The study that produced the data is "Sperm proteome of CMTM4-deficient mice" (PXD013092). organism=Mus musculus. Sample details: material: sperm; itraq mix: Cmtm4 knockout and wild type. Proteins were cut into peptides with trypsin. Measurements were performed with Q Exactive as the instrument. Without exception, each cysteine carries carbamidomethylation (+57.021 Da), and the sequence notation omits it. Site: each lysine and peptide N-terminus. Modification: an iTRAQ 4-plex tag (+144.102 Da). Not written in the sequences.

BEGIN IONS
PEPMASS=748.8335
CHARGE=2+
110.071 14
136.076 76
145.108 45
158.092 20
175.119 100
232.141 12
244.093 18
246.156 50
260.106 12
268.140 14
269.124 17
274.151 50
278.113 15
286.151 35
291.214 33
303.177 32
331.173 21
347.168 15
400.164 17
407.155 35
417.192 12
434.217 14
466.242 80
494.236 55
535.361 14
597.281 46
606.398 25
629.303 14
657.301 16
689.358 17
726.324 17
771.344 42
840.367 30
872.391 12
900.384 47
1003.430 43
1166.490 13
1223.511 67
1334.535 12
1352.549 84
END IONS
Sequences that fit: {"EGYYNEYMQR": 0.99}
Modifications: only the fixed ones; Monoisotopic mass: 1495.6524 Da; Explained intensity: 79%; Observed mass: 1495.652 Da
Annotation:
- Y immonium, 136.076
- intact tag, 145.108
- y1-NH3, 158.092
- y1, 175.119
- internal NE, 244.093
- a1, 246.156
- internal MQ, 260.106
- b1, 274.151
- internal YN, 278.113
- y2-NH3, 286.151
- y2, 303.177
- b2, 331.173
- internal YNE, 407.155
- y3-NH3, 417.192
- y3, 434.217
- a3, 466.242
- b3, 494.236
- y4, 597.281
- a4, 629.303
- b4, 657.301
- y5, 726.324
- b5, 771.344
- y6, 840.367
- a6, 872.391
- b6, 900.384
- y7, 1003.430
- y8, 1166.490
- y9, 1223.511